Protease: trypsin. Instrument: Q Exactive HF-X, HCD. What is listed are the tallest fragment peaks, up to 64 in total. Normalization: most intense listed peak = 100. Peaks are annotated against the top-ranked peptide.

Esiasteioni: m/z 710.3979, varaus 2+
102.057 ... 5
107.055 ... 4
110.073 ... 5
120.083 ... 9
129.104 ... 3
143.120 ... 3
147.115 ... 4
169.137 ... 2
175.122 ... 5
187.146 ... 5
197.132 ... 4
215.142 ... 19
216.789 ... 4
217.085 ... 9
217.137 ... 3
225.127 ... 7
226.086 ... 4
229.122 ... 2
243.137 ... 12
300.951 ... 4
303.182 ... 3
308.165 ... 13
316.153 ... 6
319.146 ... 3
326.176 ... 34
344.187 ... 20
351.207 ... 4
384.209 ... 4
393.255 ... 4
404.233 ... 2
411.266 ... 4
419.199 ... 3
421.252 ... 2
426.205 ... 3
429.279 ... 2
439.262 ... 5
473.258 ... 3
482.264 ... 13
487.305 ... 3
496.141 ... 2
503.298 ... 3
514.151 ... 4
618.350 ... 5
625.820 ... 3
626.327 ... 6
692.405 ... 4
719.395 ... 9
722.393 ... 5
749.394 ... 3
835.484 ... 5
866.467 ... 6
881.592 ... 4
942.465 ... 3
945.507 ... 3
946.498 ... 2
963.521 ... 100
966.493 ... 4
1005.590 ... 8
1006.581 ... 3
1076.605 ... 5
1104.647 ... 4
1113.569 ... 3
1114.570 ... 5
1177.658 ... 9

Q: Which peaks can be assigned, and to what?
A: y1 at 175.12, y3 at 303.18, y5 at 487.31, y6 at 618.35, y7 at 719.40, y8 at 866.47, y9 at 963.52, y9^2 at 482.26, y10 at 1076.61, y11 at 1177.66, b2 at 243.14, b3 at 344.19, y9-18 at 945.51, y9-17 at 946.50, y9-18^2 at 473.26, b2-18 at 225.13, b3-18 at 326.18, b4-18 at 439.26, a1 at 102.06, a2 at 215.14, imm. F at 120.08

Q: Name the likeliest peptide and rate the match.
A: ELTLPFTMALGAR 99%
Likely also present: SEVVGLLSAEIFR [z=2] - b2 at 217.09, b3 at 316.15, y6 at 722.39, y7 at 835.48, y9 at 1005.59